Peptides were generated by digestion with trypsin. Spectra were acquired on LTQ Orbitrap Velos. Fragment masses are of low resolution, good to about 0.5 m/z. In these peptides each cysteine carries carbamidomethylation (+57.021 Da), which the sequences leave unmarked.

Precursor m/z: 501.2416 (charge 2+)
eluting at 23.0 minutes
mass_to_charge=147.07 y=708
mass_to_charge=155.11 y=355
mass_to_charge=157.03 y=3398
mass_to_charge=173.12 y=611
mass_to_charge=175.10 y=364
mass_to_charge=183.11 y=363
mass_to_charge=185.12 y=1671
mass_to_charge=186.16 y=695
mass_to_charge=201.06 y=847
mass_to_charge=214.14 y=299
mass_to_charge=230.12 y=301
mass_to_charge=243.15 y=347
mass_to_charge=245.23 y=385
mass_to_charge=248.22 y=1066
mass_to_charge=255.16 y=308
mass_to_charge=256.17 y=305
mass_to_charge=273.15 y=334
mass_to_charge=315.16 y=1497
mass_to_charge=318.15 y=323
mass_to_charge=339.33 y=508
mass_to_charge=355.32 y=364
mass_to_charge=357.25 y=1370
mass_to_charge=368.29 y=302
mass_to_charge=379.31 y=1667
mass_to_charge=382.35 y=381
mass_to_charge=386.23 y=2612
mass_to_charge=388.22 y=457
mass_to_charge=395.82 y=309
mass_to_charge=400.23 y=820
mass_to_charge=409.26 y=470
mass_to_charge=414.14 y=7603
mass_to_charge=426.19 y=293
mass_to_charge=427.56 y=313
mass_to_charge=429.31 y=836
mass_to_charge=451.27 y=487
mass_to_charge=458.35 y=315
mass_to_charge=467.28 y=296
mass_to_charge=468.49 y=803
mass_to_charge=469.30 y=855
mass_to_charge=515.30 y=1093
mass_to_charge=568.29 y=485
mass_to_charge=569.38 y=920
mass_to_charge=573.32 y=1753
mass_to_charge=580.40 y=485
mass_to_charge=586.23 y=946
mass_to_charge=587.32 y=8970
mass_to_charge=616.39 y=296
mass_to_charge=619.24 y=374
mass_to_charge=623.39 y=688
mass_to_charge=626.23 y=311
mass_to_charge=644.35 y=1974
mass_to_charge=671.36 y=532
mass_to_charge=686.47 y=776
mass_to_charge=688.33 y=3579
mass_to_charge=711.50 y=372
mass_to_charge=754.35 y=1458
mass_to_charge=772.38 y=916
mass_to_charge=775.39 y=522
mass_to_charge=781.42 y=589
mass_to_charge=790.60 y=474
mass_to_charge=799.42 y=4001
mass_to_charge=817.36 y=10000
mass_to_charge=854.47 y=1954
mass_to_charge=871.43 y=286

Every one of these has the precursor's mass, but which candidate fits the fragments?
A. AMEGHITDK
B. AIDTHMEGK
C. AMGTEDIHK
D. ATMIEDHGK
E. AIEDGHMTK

(E)

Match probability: 0.99
Labelled peaks: 817.36: y7 | 688.33: y6 | 157.03: a2 | 573.32: y5 | 185.12: b2 | 379.31: y3 | 754.35: b7 | 248.22: y2 | 429.31: b4 | 400.23: y7-H2O²⁺ | 147.07: y1 | 623.39: b6 | 671.36: y6-NH3 | 409.26: y7²⁺ | 230.12: y2-H2O